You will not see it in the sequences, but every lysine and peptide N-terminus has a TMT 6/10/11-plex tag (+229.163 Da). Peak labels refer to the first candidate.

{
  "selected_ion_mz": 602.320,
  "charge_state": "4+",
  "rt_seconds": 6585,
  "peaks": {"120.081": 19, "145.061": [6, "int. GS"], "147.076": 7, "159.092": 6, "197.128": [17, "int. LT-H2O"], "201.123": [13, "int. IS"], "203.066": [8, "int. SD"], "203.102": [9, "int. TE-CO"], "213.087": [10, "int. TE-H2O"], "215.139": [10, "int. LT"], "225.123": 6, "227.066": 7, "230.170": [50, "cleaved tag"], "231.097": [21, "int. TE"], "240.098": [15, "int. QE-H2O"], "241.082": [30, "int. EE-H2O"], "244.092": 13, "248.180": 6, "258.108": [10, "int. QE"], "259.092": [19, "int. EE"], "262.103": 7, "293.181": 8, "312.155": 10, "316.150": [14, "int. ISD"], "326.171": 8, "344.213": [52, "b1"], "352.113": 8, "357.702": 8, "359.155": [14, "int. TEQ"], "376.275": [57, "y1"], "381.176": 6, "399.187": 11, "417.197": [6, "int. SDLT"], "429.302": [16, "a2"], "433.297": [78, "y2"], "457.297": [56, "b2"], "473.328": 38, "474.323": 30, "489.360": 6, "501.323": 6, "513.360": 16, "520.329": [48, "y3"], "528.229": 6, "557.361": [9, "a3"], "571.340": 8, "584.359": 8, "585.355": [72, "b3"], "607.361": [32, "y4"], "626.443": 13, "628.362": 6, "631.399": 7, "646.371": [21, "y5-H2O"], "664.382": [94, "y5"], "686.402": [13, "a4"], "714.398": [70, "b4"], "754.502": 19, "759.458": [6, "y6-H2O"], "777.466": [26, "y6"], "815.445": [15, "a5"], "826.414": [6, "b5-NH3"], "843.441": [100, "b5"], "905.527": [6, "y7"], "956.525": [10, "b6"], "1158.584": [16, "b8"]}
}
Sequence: NLQEEISDLTEQLGSSGK - 99%
Formula: C96[13C]8H174N24[15N]2O38 | Monoisotopic mass: 2405.2691 Da | Backbone bonds with an ion: 14 of 17 | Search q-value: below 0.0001 | Species: Equus caballus | Order taken from the database: S7-D8, L9-E11

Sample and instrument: Material from Equus caballus was analysed. Recorded for this sample: strain: Thoroughbred; material: gluteus medius muscle; mixed groups: 5 RER-susceptible and 5 control horses in one TMT11 multiplex. Digestion protease: trypsin. The mass spectrometer was Q Exactive HF.